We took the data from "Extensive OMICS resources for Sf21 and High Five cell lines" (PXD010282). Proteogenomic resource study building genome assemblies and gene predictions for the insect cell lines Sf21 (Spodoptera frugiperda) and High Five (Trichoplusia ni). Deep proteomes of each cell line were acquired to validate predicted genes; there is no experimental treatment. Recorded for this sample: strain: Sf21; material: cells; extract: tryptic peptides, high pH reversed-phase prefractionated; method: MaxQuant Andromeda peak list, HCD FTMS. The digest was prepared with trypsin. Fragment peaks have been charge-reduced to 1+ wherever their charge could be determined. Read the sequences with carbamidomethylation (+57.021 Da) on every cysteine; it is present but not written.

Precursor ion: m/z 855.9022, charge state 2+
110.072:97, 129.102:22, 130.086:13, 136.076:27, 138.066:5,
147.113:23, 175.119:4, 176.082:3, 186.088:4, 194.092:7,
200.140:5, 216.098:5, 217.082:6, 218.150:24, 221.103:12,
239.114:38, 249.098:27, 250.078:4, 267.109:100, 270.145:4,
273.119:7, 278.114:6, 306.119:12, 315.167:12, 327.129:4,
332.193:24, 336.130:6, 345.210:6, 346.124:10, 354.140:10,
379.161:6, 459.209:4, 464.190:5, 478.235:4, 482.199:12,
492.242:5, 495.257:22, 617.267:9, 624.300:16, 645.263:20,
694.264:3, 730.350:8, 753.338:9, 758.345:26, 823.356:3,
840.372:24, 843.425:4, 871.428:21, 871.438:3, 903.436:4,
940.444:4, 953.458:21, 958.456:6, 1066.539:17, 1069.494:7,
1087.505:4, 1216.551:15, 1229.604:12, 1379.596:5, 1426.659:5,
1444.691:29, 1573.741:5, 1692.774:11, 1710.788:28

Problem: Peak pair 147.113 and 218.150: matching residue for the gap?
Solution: That is a gap of 71.037, so it matches alanine (A) (residue mass 71.037).

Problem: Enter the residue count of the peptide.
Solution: The peptide has 14 residues.

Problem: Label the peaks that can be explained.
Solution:
b2+ 267.109
immonium H 110.072
a2+ 239.114
y12+ 1444.691
p+ 1710.788
immonium Y 136.076
b2-H2O+ 249.098
b6+ 758.345
y7+ 840.372
y3+ 332.193
y2+ 218.150
y1+ 147.113
y4+ 495.257
y1-H2O+ 129.102
b7+ 871.428
y8+ 953.458
b5+ 645.263
y9+ 1066.539
y5+ 624.300
b10+ 1216.551
y1-NH3+ 130.086
y3-NH3+ 315.167
y10+ 1229.604
b4+ 482.199
b3+ 354.140
int(SEE) 346.124
a5+ 617.267
y6+ 753.338
a6+ 730.350
b9-H2O+ 1069.494
int(SQY) 379.161
int(YN) 278.114
int(ES) 217.082
b3-H2O+ 336.130
b8+ 958.456
b4-H2O+ 464.190
y13+ 1573.741
y2-H2O+ 200.140
int(SQ) 216.098
int(SQYL) 492.242
int(NA) 186.088
int(LSEE) 459.209
b9+ 1087.505
b8-H2O+ 940.444

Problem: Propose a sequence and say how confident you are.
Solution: HESQYLLSEEYNAK - 0.99

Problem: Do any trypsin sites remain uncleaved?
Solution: Missed cleavages: none.

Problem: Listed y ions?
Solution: y1, y2, y3, y4, y5, y6, y7, y8, y9, y10, y12 and y13.

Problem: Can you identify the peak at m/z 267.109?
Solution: m/z 267.109, ion b2+, the first 2 residues (HE), charge 1+.